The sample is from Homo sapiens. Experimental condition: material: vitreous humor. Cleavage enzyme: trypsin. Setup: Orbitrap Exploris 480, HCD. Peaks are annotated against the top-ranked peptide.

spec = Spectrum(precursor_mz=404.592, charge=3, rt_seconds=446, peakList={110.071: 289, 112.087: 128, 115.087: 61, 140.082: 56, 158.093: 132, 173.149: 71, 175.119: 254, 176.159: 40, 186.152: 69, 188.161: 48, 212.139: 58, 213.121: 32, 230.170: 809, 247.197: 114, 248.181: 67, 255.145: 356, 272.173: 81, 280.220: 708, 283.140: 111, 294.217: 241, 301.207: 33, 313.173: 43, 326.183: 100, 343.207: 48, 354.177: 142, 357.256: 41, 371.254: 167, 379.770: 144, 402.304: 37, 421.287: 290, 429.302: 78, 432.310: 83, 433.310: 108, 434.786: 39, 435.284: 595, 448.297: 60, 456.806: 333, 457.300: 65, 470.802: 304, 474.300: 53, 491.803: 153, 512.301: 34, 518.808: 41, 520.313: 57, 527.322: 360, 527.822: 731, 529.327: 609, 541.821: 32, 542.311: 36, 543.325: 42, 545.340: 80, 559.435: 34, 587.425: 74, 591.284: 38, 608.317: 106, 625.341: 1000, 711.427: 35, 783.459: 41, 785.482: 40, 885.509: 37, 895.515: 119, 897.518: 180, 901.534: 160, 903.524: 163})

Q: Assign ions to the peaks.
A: 625.341 -> y6; 230.170 -> cleaved tag; 435.284 -> b4²⁺; 255.145 -> y2-NH3; 470.802 -> b5²⁺; 175.119 -> y1; 294.217 -> b1²⁺; 371.254 -> b3²⁺; 354.177 -> int(PGQA); 158.093 -> y1-NH3; 112.087 -> immonium R-NH3; 283.140 -> int(PGQ); 608.317 -> y6-NH3; 326.183 -> y3-NH3; 272.173 -> y2; 587.425 -> b1; 343.207 -> y3; 313.173 -> y6²⁺; 559.435 -> a1

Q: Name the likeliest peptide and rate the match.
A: [+229.1629]-K[+229.1629]PGQAPR - 95%

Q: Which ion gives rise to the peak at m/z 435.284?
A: The peak at m/z 435.284 comes from b4²⁺, that is, the first 4 residues (KPGQ), charge 2+.

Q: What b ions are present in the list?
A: b1, b3, b4 and b5.